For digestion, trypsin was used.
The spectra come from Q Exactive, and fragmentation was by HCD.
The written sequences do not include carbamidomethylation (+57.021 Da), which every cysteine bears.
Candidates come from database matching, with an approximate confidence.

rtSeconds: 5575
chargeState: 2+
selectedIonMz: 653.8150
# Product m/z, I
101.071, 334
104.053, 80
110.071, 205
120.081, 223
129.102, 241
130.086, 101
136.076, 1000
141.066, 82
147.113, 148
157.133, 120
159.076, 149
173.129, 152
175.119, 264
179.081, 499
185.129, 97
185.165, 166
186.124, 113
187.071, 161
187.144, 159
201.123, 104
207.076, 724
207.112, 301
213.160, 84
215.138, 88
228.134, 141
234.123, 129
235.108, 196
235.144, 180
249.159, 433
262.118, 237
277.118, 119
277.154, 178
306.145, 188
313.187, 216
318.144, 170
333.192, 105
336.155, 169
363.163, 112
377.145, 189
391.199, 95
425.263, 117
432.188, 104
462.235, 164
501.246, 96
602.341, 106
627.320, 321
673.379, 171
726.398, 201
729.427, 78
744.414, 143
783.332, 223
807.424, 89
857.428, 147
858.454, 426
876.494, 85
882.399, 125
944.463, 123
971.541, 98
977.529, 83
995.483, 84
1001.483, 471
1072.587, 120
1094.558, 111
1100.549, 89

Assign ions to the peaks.
| m/z | ion |
|---|---|
| 175.119 | y1 +R |
| 425.263 | y3 +LH |
| 627.320 | y5 +SD |
| 857.428 | y7 +MV |
| 944.463 | y8 +S |
| 1001.483 | y9 +G |
| 501.246 | y9++ |
| 1100.549 | y10 +V |
| 207.076 | b1 +[Carbamyl]-Y |
| 306.145 | b2 +V |
| 363.163 | b3 +G |
| 432.188 | b4-H2O |
| 179.081 | a1 |
| 104.053 | immonium M |
| 110.071 | immonium H |
| 136.076 | immonium Y |

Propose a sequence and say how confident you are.
[Carbamyl]-YVGSMVSDLHR
Assignment confidence: good
Alternatives: nothing close

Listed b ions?
b1, b2 and b3.

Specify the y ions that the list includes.
y1, y3, y5, y7, y8, y9 and y10.